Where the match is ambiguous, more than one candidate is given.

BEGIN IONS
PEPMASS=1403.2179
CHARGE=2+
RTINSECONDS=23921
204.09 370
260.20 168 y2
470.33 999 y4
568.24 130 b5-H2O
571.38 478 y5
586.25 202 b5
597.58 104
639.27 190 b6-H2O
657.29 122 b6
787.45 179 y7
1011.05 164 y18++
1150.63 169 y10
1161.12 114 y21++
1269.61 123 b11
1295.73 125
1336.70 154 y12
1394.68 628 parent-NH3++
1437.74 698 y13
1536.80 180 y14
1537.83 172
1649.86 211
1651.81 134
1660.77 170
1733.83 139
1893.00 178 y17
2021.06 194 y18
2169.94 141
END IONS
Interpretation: C[Pyro-carbamidomethyl]LLDTAQKNELVTGEYSISETPLLK (0.70) / none of these (0.30)
Precursor neutral mass: 2804.421 Da

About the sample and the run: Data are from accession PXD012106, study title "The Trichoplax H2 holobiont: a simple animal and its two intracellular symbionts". Species of origin: Trichoplax sp. H2. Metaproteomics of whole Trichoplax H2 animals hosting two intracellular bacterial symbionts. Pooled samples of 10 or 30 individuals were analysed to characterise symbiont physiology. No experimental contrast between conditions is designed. Experimental condition: material: whole animals. Proteolysis: trypsin. MS/MS on Q Exactive, fragmentation by HCD.